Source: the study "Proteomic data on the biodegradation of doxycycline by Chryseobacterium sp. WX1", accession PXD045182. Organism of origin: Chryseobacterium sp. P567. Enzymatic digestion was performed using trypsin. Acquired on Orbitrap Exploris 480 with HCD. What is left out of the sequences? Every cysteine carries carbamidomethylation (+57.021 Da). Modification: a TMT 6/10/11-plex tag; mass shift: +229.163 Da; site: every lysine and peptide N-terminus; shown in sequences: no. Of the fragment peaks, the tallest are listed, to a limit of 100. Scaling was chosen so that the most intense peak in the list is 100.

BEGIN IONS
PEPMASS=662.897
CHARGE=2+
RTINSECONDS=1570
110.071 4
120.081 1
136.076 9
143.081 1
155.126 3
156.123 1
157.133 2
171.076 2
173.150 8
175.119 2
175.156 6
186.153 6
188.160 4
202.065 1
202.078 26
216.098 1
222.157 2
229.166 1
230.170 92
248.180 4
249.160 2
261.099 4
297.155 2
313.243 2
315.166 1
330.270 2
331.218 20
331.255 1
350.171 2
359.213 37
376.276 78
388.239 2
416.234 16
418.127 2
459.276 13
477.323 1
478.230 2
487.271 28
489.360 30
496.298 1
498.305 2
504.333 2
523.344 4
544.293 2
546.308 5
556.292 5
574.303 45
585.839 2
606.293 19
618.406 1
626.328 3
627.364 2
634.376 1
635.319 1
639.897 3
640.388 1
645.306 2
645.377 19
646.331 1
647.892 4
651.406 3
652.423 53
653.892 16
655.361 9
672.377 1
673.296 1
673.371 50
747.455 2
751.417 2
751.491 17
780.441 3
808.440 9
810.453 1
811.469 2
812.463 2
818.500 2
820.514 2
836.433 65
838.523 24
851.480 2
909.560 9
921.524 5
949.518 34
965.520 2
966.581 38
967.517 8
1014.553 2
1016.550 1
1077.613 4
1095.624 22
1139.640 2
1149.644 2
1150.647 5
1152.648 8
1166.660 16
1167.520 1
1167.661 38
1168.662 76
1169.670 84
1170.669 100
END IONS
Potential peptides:
1) EGASVYIK (99%)
Monoisotopic mass: 1323.7804 Da | Matched intensity: 58% | Bond coverage: 7 of 7 | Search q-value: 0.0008 | Residues the ladder does not order: none
Ions assigned:
136.076	Imm-Y
216.098	int. GAS
230.170	cleaved tag
315.166	int. GASV
331.218	a_1
350.171	int. SVY
359.213	b_1
376.276	y_1
388.239	a_2
416.234	b_2
459.276	a_3
487.271	b_3
489.360	y_2
546.308	a_4
556.292	b_4-H2O
574.303	b_4
645.377	a_5
652.423	y_3
653.892	p-H2O²⁺
655.361	b_5-H2O
673.371	b_5
751.491	y_4
808.440	a_6
820.514	y_5-H2O
836.433	b_6
838.523	y_5
909.560	y_6
921.524	a_7
949.518	b_7
966.581	y_7